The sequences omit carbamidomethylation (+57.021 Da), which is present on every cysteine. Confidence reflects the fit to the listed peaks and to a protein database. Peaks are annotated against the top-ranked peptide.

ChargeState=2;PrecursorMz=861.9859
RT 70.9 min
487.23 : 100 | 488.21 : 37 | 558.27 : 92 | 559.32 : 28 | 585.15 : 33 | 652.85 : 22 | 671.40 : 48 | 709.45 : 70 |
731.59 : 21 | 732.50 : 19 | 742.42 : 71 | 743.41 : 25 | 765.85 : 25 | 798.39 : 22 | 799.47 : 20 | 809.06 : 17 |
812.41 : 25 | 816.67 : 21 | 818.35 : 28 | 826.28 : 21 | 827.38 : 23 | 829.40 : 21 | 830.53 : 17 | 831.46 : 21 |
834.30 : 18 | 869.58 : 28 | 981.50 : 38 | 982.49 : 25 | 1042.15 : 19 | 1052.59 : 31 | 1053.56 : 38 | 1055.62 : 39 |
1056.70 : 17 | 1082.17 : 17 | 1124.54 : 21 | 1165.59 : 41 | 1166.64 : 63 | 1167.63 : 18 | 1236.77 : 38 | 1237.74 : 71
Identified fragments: y5 at 487.23 | y6 +A at 558.27 | y7 +I at 671.40 | y8 +A at 742.42 | b10 at 981.50 | b11 +A at 1052.59 | b12 +I at 1165.59 | b13 +A at 1236.77 | y5 iso1 at 488.21 | y6 iso1 at 559.32 | y8 iso1 at 743.41 | b10 iso1 at 982.49
ID: LAEAVVDAVLAIAPADGK 60%
Measured neutral mass: 1721.957 Da

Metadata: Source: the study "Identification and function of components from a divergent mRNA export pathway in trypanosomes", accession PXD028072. Material from Trypanosoma cruzi Dm28c was analysed. The sample: strain: Dm28c; treatment: pull-down bait TcSub2. Enzyme used for proteolysis: trypsin. Data were collected on LTQ Orbitrap XL ETD. The fragment scans are low resolution (about ±0.5 m/z).